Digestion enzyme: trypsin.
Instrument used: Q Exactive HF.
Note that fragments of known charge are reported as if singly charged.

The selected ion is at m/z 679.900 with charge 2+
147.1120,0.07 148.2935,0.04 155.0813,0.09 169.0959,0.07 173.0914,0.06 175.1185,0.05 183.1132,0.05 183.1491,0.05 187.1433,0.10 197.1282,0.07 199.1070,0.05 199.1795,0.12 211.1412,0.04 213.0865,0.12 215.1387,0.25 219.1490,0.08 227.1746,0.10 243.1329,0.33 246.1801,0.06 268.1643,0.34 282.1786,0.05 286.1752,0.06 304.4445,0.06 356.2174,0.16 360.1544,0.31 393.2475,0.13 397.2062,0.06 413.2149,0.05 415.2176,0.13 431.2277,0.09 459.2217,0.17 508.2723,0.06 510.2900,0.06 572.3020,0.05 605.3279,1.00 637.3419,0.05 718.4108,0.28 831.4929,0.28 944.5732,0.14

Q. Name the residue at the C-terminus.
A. K, lysine.

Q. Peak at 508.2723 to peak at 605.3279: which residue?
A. Gap of 97.0556 observed, consistent with residue mass 97.0528 for proline (P).

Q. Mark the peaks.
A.
- 147.1120: y1+
- 155.0813: b2-H2O+
- 173.0914: b2+
- 183.1491: IP-CO internal
- 187.1433: TL-CO internal
- 197.1282: TL-H2O internal
- 199.1795: IL-CO internal
- 211.1412: IP internal
- 213.0865: PD internal
- 215.1387: TL internal
- 227.1746: IL internal
- 243.1329: LE internal
- 246.1801: y2+
- 268.1643: b3-H2O+
- 286.1752: b3+
- 356.2174: LEI internal
- 360.1544: PDF internal
- 393.2475: y3+
- 397.2062: b4-H2O+
- 415.2176: b4+
- 459.2217: PDFV internal
- 508.2723: y4+
- 510.2900: b5-H2O+
- 605.3279: y5+
- 718.4108: y6+
- 831.4929: y7+
- 944.5732: y8+

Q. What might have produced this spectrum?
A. ATLEILIPDFVK
Estimated probability: 99%

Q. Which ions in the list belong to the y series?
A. y1, y2, y3, y4, y5, y6, y7 and y8.

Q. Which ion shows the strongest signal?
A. The annotation at m/z 605.3279 is y5+, which stands for the last 5 residues (PDFVK), charge 1+.

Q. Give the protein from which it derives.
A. Microprocessor complex subunit DGCR8 (DGCR8, Q8WYQ5), residues 571 to 582.